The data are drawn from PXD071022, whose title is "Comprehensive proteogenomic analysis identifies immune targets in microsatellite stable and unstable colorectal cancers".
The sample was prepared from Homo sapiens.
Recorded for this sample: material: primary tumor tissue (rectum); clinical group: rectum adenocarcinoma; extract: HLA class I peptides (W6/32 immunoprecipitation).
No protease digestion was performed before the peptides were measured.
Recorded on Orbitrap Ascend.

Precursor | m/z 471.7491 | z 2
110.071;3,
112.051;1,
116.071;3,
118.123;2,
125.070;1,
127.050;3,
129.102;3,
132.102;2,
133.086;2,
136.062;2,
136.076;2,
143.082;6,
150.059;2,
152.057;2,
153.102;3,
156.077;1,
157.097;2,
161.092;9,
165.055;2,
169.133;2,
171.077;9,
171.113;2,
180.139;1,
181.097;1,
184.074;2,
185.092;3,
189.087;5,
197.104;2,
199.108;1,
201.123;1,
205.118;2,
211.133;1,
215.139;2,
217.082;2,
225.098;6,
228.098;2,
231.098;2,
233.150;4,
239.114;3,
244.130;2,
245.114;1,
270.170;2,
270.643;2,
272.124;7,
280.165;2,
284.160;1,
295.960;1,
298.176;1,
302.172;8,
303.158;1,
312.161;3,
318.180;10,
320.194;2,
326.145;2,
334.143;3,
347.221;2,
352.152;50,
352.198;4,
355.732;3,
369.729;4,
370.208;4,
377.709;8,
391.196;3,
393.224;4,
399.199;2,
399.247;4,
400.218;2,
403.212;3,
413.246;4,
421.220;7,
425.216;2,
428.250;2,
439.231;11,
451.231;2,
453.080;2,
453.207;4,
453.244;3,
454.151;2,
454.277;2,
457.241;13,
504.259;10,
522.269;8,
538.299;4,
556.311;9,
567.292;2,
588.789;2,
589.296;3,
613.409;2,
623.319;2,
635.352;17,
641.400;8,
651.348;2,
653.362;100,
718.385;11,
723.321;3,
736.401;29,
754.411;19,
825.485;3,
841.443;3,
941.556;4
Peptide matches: {"TSTPVSHTL": "very high, 99%"}
Molecular formula: C40H67N11O15
Monoisotopic mass: 941.4818 Da
Precursor mass error: +1.9 ppm
Share of listed intensity explained: 57%
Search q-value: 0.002
Species: Homo sapiens
Measured neutral mass: 941.484 Da
Order not fixed by the main ion series: none
Labelled peaks: 132.102: y1, 233.150: y2, 370.208: y3, 457.241: y4, 556.311: y5, 653.362: y6, 754.411: y7, 377.709: y7++, 841.443: y8, 421.220: y8++, 189.087: b2, 215.139: y2-H2O, 352.198: y3-H2O, 439.231: y4-H2O, 538.299: y5-H2O, 635.352: y6-H2O, 318.180: y6-H2O++, 736.401: y7-H2O, 171.077: b2-H2O, 272.124: b3-H2O, 161.092: a2, 171.113: internal TP-CO, 181.097: internal TP-H2O, 197.104: internal SH-CO, 199.108: internal TP, 225.098: internal SH, 239.114: internal HT, 280.165: internal TPV-H2O, 284.160: internal PVS, 298.176: internal TPV, 326.145: internal SHT, 425.216: internal VSHT, 522.269: internal PVSHT, 110.071: immonium H